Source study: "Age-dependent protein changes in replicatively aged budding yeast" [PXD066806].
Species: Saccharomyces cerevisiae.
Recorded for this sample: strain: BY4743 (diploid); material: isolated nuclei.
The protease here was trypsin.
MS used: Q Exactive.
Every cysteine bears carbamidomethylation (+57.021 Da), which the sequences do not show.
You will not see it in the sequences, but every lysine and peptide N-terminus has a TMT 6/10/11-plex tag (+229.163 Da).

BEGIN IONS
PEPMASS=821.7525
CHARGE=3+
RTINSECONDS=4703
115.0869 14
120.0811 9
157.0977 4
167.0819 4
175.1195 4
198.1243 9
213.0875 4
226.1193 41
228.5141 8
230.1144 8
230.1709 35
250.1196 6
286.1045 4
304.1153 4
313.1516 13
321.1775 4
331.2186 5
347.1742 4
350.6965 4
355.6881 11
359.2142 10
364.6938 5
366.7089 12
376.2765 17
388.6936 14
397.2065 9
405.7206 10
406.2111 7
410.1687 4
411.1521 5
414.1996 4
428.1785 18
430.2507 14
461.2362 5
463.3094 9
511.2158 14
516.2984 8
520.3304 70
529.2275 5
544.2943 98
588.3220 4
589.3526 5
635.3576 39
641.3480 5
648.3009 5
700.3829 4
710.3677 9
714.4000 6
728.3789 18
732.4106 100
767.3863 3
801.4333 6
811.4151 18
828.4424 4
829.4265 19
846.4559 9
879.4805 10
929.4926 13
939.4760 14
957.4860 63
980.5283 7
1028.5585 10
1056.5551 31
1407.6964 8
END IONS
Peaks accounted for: 376.28 is y1; 463.31 is y2; 520.33 is y3; 635.36 is y4; 732.41 is y5; 366.71 is y5^2; 879.48 is y6; 980.53 is y7; 1407.70 is y11; 359.21 is b1; 430.25 is b2; 544.29 is b3; 641.35 is b4; 728.38 is b5; 829.43 is b6; 957.49 is b7; 1056.56 is b8; 714.40 is y5-18; 710.37 is b5-18; 811.42 is b6-18; 939.48 is b7-18; 331.22 is a1; 516.30 is a3; 700.38 is a5; 801.43 is a6; 929.49 is a7; 1028.56 is a8; 198.12 is internal-PQ-28; 213.09 is internal-PN[Deamidated]; 226.12 is internal-PQ; 230.11 is internal-TQ; 286.10 is internal-SDT-18; 304.12 is internal-SDT; 313.15 is internal-PQS; 414.20 is internal-PSTQ; 428.18 is internal-PQSD; 529.23 is internal-PQSDT; 120.08 is imm. F; 230.17 is cleaved tag
Call: EANPSTQVPQSDTFPN[Deamidated]GSK
Probability correct: 0.99
Modified residues: deamidation on N16; Molecular formula: C100[13C]8H169N25[15N]2O38; Theoretical neutral mass: 2462.2331 Da; Mass error: +1.0 ppm; Matched intensity: 82%; Cleavages seen: 15 of 18; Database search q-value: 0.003; Protein: External NADH-ubiquinone oxidoreductase 1, mitochondrial (NDE1, P40215); Location: 93-111; Observed mass: 2462.236 Da